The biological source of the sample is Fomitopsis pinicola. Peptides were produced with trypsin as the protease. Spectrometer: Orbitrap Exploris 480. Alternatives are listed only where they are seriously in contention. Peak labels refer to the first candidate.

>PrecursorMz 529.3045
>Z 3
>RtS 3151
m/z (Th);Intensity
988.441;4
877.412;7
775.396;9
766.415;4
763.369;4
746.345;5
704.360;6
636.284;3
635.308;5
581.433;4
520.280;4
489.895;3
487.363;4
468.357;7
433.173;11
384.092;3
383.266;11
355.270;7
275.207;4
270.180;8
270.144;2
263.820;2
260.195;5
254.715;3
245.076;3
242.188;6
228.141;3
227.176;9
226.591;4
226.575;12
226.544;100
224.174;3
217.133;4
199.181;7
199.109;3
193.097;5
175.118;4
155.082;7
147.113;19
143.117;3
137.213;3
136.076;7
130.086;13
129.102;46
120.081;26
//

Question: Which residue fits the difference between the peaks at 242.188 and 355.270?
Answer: Difference 113.082, in line with leucine or isoleucine (L/I) (residue mass 113.084).

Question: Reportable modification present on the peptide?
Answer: No, there is none to report.

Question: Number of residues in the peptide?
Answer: Peptide length = 13 residues.

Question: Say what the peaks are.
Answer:
mz,ion
147.113,y1 +K
260.195,y2 +I
520.280,y4 +EM
635.308,y5 +D
763.369,y6 +Q
877.412,y7 +N
242.188,b2 +IK
355.270,b3 +L
468.357,b4 +L
581.433,b5 +I
129.102,y1-H2O
130.086,y1-NH3
746.345,y6-NH3
988.441,y8-NH3
224.174,b2-H2O

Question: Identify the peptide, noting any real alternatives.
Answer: IKLLIQNQDEMIK (confidence 0.99)

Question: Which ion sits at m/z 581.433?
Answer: The ion observed at m/z 581.433 is b5. It represents the first 5 residues (IKLLI), charge 1+.